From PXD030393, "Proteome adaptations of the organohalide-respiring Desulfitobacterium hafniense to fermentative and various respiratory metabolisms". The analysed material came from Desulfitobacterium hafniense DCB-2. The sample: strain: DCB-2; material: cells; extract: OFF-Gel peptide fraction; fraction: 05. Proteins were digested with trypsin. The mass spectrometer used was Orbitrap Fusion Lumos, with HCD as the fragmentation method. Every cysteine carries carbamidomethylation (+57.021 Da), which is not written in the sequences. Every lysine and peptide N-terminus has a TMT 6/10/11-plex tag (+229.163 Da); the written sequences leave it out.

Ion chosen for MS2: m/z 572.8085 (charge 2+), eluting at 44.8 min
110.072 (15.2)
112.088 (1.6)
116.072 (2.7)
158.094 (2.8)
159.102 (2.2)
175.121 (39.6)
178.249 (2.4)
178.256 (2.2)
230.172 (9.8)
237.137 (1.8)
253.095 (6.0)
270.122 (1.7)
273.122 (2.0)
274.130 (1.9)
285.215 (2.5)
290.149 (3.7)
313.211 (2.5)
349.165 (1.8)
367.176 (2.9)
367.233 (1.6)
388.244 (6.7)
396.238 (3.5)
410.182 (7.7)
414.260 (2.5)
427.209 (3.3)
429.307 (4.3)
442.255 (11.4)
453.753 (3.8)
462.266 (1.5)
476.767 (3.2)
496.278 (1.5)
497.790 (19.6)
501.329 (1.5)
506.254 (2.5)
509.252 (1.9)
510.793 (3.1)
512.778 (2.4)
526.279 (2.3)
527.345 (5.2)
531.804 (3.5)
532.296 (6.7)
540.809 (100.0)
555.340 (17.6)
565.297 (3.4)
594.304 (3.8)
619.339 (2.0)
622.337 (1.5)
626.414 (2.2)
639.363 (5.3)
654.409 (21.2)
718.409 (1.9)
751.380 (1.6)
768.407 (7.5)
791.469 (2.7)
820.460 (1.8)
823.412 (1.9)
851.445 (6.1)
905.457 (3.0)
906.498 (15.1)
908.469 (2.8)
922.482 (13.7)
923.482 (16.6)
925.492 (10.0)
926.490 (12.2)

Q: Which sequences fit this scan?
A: {"M[Oxidation]EIVHDR": 0.99}

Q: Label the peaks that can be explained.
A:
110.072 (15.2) imm(H)
112.088 (1.6) imm(R-NH3)
116.072 (2.7) ?
158.094 (2.8) y(1)-NH3
159.102 (2.2) ?
175.121 (39.6) y(1)
178.249 (2.4) ?
178.256 (2.2) ?
230.172 (9.8) whole tag
237.137 (1.8) ?
253.095 (6.0) ?
270.122 (1.7) ?
273.122 (2.0) y(2)-NH3
274.130 (1.9) ?
285.215 (2.5) ?
290.149 (3.7) y(2)
313.211 (2.5) ?
349.165 (1.8) ?
367.176 (2.9) ?
367.233 (1.6) ?
388.244 (6.7) ?
396.238 (3.5) ?
410.182 (7.7) y(3)-NH3
414.260 (2.5) ?
427.209 (3.3) y(3)
429.307 (4.3) ?
442.255 (11.4) b(2)-CH4SO
453.753 (3.8) ?
462.266 (1.5) ?
476.767 (3.2) ?
496.278 (1.5) ?
497.790 (19.6) ?
501.329 (1.5) ?
506.254 (2.5) b(2)
509.252 (1.9) y(4)-NH3
510.793 (3.1) ?
512.778 (2.4) ?
526.279 (2.3) y(4)
527.345 (5.2) ?
531.804 (3.5) ?
532.296 (6.7) ?
540.809 (100.0) parent-CH4SO++
555.340 (17.6) b(3)-CH4SO
565.297 (3.4) ?
594.304 (3.8) ?
619.339 (2.0) b(3)
622.337 (1.5) y(5)-NH3
626.414 (2.2) ?
639.363 (5.3) y(5)
654.409 (21.2) b(4)-CH4SO
718.409 (1.9) b(4)
751.380 (1.6) y(6)-NH3
768.407 (7.5) y(6)
791.469 (2.7) b(5)-CH4SO
820.460 (1.8) ?
823.412 (1.9) ?
851.445 (6.1) ?
905.457 (3.0) ?
906.498 (15.1) b(6)-CH4SO
908.469 (2.8) ?
922.482 (13.7) ?
923.482 (16.6) ?
925.492 (10.0) ?
926.490 (12.2) ?

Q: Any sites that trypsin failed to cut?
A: None were missed.

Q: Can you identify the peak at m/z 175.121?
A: At m/z 175.121 the ion is y(1), which denotes the last residue (R), charge 1+.

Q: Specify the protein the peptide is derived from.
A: Radical SAM domain protein (Dhaf_4341, B8FUS6), residues 259 to 265.

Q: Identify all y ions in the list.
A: y1, y2, y3, y4, y5 and y6.